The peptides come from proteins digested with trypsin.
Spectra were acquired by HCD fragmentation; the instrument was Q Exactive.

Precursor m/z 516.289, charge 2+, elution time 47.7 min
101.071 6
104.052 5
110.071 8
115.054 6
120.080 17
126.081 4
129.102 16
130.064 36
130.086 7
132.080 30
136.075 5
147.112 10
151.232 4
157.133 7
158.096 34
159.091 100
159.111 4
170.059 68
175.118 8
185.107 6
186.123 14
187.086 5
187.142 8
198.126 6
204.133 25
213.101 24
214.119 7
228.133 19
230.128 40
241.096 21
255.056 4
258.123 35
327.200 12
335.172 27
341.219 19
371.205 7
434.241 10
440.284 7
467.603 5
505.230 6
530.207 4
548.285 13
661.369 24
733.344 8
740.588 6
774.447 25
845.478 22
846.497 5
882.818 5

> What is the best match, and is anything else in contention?
WAILNVMGK (prob. 99%)

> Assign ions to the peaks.
104.052: imm(M), 129.102: y1-H2O, 130.086: y1-NH3, 147.112: y1, 159.091: imm(W), 186.123: y2-H2O, 204.133: y2, 214.119: int. NV, 228.133: int. LN, 230.128: a2, 258.123: b2, 327.200: int. LNV, 335.172: y3, 341.219: int. ILN, 371.205: b3, 434.241: y4, 440.284: int. ILNV, 548.285: y5, 661.369: y6, 774.447: y7, 845.478: y8